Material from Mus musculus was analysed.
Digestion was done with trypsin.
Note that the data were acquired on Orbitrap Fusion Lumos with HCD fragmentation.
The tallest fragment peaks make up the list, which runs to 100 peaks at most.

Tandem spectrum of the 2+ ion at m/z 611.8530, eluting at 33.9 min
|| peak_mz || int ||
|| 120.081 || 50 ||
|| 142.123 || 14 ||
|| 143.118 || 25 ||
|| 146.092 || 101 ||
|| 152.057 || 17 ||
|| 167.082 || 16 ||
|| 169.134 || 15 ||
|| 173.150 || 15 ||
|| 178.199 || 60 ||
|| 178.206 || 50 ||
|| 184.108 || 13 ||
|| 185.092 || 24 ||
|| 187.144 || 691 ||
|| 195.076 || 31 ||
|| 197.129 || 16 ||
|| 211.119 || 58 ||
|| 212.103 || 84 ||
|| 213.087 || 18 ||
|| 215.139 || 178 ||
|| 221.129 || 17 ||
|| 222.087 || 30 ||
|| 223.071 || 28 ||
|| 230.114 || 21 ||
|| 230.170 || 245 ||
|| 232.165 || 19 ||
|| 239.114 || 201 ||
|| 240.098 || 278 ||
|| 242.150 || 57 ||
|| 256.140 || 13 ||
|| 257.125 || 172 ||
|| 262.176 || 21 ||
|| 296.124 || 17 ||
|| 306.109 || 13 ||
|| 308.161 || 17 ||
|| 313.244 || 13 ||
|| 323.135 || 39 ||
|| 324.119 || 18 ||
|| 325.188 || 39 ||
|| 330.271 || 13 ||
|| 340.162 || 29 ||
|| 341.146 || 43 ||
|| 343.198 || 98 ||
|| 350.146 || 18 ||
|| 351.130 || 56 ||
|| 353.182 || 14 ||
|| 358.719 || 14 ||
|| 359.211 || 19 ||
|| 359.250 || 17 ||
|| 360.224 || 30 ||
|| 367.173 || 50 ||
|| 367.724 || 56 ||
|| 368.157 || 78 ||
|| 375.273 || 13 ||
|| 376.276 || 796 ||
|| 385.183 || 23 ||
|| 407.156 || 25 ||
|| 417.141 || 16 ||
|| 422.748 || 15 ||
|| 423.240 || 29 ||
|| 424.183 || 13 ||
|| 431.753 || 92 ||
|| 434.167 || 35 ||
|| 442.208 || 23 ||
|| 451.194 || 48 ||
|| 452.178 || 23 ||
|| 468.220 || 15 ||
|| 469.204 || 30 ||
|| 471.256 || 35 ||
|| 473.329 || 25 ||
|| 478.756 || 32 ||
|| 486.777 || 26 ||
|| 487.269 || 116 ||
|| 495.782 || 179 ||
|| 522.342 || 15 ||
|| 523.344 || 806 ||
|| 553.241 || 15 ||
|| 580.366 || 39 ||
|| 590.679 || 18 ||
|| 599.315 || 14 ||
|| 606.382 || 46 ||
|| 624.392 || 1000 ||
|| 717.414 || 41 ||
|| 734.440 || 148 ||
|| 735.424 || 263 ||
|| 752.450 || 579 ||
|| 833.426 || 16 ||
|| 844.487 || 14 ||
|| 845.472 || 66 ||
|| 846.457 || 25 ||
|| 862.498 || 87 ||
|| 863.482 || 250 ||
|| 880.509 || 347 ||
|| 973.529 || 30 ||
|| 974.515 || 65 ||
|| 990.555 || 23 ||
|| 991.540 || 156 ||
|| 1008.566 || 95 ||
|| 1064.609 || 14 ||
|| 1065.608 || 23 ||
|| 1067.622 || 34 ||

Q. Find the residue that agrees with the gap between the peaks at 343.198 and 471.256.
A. Between the peaks lies a gap of 128.058, matching glutamine (Q), for which the residue mass is 128.059.

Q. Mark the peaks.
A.
120.081,F immonium
187.144,a2+
197.129,b2-H2O+
212.103,int. QT-H2O
215.139,b2+
230.114,int. QT
230.170,cleaved tag
242.150,int. LQ
257.125,int. QQ
325.188,b3-H2O+
343.198,b3+
359.250,y1-NH3+
367.724,y4-H2O++
376.276,y1+
385.183,int. QQQ
431.753,y5-H2O++
471.256,b4+
495.782,y6-H2O++
523.344,y2+
599.315,b5+
606.382,y3-H2O+
624.392,y3+
734.440,y4-H2O+
735.424,y4-NH3+
752.450,y4+
862.498,y5-H2O+
863.482,y5-NH3+
880.509,y5+
990.555,y6-H2O+
991.540,y6-NH3+
1008.566,y6+

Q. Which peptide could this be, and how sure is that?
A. TLQQQTFK[TMT6plex] (prob. 99%)

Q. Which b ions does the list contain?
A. b2, b3, b4 and b5.

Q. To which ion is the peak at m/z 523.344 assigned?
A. What appears at m/z 523.344 is y2+, namely the last 2 residues (FK), charge 1+.

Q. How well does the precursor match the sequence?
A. -0.5 ppm, based on a calculated m/z of 611.8533.

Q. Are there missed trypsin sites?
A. Zero.